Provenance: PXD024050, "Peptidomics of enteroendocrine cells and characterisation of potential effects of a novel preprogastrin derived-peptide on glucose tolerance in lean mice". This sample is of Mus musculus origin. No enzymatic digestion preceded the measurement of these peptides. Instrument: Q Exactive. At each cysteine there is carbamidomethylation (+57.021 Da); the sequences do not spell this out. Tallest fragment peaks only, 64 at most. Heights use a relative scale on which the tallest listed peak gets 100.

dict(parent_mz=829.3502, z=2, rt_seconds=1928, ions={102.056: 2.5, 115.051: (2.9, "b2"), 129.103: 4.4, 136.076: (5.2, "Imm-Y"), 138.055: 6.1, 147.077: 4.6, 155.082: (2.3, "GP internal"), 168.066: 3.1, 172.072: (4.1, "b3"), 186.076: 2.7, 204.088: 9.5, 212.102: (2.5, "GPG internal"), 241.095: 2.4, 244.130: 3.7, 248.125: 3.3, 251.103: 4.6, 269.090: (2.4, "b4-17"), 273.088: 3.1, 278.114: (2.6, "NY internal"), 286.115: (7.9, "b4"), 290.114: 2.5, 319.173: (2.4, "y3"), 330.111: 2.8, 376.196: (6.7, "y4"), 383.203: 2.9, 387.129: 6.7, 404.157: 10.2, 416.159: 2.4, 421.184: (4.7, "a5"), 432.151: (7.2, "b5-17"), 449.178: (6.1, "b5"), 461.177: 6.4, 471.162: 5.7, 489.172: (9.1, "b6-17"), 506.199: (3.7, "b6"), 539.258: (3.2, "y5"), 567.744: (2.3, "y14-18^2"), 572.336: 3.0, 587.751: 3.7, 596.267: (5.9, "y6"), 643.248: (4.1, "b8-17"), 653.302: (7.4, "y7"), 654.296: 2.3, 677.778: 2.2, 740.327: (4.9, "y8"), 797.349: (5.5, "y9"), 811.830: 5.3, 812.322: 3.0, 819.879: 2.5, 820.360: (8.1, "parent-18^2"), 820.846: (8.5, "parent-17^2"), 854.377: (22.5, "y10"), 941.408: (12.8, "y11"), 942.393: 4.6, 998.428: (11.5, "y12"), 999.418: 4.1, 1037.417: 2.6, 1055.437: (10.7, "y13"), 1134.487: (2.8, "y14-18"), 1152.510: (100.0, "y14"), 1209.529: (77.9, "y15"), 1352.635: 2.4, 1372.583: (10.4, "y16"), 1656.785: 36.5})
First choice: GGGNYGPGGSGGSGGYGGRS
How sure: firm
Mods: none; Molecular formula: C66H96N24O27; Calculated monoisotopic mass: 1656.6877 Da; Error: -1.1 ppm; Bond coverage: 16 of 19; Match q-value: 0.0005; Organism: Mus musculus; Measured neutral mass: 1656.686 Da; Stretches of unproven order: G18-S20